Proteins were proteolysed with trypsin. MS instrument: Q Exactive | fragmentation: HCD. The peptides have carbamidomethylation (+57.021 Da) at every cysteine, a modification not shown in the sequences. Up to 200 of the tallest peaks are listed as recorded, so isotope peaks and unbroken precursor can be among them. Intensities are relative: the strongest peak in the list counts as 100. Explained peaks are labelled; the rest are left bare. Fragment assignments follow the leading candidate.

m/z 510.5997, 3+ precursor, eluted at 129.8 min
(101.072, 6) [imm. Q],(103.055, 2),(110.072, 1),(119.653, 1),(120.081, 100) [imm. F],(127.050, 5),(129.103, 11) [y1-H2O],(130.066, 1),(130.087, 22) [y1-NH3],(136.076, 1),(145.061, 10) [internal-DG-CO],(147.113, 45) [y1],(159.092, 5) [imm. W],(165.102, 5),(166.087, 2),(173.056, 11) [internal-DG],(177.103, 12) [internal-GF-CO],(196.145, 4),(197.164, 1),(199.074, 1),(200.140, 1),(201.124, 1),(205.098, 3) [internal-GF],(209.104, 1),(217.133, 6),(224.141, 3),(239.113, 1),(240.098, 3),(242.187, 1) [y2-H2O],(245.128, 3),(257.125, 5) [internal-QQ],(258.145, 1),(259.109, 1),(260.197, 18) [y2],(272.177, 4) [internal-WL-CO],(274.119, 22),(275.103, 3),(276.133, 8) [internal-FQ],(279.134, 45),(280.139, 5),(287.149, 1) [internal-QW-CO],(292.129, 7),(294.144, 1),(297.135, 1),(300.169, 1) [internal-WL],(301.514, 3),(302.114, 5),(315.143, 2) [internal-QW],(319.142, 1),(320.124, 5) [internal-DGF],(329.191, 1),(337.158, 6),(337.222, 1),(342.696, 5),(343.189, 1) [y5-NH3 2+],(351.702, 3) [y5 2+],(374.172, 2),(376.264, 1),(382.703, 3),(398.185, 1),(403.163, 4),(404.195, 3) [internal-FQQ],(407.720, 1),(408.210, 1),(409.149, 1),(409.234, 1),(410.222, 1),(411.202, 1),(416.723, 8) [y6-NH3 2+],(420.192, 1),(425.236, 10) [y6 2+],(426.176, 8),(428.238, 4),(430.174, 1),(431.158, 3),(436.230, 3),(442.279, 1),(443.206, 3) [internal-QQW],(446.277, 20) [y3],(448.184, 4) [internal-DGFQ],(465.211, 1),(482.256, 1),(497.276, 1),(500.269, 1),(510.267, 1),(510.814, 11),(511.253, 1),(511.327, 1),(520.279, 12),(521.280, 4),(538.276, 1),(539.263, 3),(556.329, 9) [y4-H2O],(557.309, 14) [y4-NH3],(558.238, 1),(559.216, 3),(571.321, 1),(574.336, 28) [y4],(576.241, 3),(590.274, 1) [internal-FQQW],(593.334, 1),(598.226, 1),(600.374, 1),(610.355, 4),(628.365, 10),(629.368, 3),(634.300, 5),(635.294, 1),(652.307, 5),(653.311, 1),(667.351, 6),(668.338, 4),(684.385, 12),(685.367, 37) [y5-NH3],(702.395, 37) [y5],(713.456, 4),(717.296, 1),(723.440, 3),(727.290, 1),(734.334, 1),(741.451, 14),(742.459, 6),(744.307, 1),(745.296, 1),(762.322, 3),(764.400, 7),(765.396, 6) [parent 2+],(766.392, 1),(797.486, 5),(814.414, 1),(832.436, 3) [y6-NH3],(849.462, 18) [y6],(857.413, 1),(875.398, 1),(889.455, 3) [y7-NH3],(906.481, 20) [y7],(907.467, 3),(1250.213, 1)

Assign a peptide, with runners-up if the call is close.
PTPGRDGFQQWLK (98%)

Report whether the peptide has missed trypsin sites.
Yes, 1; the enzyme did not cut after R5.

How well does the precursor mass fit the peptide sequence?
Theory gives m/z 510.6002; the error is then -0.9 ppm.